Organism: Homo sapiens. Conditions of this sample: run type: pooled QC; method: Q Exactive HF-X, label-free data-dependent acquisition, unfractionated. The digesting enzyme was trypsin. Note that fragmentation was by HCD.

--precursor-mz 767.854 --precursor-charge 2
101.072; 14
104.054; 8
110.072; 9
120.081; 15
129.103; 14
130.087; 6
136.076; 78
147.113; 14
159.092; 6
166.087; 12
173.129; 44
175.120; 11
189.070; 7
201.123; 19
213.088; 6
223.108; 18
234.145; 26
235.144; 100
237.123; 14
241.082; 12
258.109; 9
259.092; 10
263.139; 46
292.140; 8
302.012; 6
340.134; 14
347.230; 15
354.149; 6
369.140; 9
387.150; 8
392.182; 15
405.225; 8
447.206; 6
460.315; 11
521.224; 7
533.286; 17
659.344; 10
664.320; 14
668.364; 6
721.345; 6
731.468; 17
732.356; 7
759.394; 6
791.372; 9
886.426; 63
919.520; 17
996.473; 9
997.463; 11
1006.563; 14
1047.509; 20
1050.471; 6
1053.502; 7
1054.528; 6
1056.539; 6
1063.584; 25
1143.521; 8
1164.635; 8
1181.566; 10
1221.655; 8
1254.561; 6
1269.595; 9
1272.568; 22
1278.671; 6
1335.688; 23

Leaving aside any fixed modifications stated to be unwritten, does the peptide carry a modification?
Nope.

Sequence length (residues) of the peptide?
13 residues.

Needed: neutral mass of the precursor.
Multiplying (m/z − 1.00728) by 2 gives a neutral mass of 1533.693 Da.

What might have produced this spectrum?
YVEEQPGHLQMGF - 0.99

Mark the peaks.
101.07 = imm(Q), 104.05 = imm(M), 110.07 = imm(H), 120.08 = imm(F), 136.08 = imm(Y), 166.09 = y_1+, 189.07 = internal-MG, 223.11 = y_2+, 235.14 = a_2+, 241.08 = internal-EE-H2O, 258.11 = internal-EQ, 259.09 = internal-EE, 263.14 = b_2+, 292.14 = internal-PGH, 354.15 = y_3+, 369.14 = internal-EEQ-H2O, 387.15 = internal-EEQ, 392.18 = b_3+, 405.23 = internal-PGHL, 521.22 = b_4+, 533.29 = internal-PGHLQ, 664.32 = internal-PGHLQM, 732.36 = y_6+, 886.43 = y_8+, 997.46 = y_9-NH3+, 1053.50 = b_9+, 1143.52 = y_10+, 1181.57 = b_10+, 1254.56 = y_11-H2O+, 1272.57 = y_11+

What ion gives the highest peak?
m/z 235.144 is due to a_2+, that is, the first 2 residues (YV), charge 1+, minus CO.

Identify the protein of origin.
MICOS complex subunit MIC27 (APOOL, Q6UXV4), residues 53 to 65.

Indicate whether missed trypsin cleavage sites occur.
There are none.

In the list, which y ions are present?
y1, y2, y3, y6, y8, y10 and y11.